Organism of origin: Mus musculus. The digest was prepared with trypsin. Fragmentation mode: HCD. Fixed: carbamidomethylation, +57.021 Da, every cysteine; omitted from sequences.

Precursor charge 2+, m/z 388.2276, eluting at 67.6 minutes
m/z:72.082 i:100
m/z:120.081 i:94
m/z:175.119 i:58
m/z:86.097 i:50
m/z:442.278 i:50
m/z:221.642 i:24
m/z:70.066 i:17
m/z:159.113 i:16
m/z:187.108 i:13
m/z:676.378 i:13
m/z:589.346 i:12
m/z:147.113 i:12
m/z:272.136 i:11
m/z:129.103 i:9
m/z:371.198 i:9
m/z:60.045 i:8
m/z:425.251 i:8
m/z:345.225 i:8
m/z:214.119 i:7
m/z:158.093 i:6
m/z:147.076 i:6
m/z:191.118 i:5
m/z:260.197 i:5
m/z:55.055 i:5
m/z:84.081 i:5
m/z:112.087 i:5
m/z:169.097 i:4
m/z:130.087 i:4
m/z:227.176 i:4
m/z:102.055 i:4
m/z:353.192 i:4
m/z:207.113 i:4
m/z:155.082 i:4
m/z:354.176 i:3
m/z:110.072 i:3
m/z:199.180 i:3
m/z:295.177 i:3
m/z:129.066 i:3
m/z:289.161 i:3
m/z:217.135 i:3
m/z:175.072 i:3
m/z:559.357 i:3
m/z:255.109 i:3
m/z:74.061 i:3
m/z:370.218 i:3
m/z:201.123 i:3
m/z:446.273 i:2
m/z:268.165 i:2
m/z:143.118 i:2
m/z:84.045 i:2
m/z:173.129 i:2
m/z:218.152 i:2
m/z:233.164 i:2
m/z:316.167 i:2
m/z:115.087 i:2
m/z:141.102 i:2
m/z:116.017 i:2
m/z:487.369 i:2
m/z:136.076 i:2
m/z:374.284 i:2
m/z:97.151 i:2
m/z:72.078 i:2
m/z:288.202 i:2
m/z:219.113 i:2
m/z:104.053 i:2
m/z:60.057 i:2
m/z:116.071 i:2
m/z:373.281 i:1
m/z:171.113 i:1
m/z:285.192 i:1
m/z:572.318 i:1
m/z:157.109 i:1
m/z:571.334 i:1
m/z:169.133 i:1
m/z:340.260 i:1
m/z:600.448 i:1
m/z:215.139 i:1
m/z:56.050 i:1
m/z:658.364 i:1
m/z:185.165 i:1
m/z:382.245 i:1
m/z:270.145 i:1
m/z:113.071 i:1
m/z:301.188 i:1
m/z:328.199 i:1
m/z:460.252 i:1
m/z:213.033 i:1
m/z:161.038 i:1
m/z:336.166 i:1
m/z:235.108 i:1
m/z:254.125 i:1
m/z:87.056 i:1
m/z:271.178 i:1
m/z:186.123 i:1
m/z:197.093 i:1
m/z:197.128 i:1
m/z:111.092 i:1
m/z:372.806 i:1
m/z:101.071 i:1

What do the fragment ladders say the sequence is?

Neutral mass 774.441 Da (precursor m/z 388.2276, 2+).

Reading from the C-terminal end, the y series starts at water plus a proton (19.018):
y1 175.119: +156.101 = R
y2 288.202: +113.083 = L/I
y3 345.225: +57.023 = G
y4 442.278: +97.053 = P
y5 589.346: +147.068 = F
y6 676.378: +87.032 = S
MH+ - last y ion: 99.07 = V

The peptide assignment is VSFPGLR, for which the calculated mass is 774.439 Da. The masses do not tell L from I, so that choice is not read from the ladders.

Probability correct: 99%
Annotated peaks: 60.05 is immonium S, 70.07 is immonium P, 72.08 is immonium V, 86.10 is immonium L/I, 112.09 is immonium R-NH3, 120.08 is immonium F, 143.12 is internal-GL-CO, 155.08 is internal-PG, 157.11 is y1-H2O, 158.09 is y1-NH3, 159.11 is a2, 169.10 is b2-H2O, 171.11 is internal-GL, 175.12 is y1, 187.11 is b2, 207.11 is internal-SF-CO, 221.64 is y4 2+, 235.11 is internal-SF, 268.17 is internal-PGL, 271.18 is y2-NH3, 288.20 is y2, 295.18 is y5 2+, 316.17 is b3-H2O, 328.20 is y3-NH3, 345.23 is y3, 425.25 is y4-NH3, 442.28 is y4, 572.32 is y5-NH3, 589.35 is y5, 658.36 is y6-H2O, 676.38 is y6